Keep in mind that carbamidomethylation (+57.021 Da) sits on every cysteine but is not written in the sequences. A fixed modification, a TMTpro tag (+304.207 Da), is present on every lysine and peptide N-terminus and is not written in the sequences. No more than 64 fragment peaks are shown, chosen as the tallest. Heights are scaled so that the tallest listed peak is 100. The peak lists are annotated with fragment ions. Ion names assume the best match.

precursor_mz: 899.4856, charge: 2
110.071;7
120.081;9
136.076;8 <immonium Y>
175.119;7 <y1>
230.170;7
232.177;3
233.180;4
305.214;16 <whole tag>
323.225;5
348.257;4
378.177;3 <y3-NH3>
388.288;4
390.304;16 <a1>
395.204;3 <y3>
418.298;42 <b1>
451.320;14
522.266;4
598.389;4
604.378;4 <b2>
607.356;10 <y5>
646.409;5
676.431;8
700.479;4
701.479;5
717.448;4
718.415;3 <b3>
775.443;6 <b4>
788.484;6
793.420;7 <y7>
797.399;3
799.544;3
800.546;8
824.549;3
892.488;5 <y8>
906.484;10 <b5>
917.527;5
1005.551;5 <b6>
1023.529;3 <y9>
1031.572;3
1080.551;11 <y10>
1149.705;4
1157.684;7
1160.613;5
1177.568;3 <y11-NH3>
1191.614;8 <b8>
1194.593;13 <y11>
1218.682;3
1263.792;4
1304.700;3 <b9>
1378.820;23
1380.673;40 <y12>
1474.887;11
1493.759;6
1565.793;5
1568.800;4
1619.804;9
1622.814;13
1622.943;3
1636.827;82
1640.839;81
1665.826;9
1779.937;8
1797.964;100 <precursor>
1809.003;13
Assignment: IWNGMVGELVYGR
Reliability: 99%
Alternative assignments: none
Modifications: only the fixed ones; Formula: C76[13C]7H129N19[15N]2O21S; Mass error: -0.1 ppm; Intensity explained: 44%; Protein: Glutamate receptor 3 (Gria3, P19492); Protein positions: 483-495; Organism: Rattus norvegicus; Observed mass: 1796.957 Da

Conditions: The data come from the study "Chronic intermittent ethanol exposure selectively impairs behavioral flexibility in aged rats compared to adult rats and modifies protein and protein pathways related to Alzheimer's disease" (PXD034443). Biological source: Rattus norvegicus. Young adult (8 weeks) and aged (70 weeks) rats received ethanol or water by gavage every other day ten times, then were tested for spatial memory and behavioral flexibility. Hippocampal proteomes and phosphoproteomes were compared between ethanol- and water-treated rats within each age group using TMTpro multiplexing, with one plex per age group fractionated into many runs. Sample conditions: material: hippocampus; time: aged (70 weeks old at start); tmt mix: ethanol gavage and water gavage rats; fraction: 18. Digestion enzyme: trypsin. The mass spectrometer was Q Exactive HF.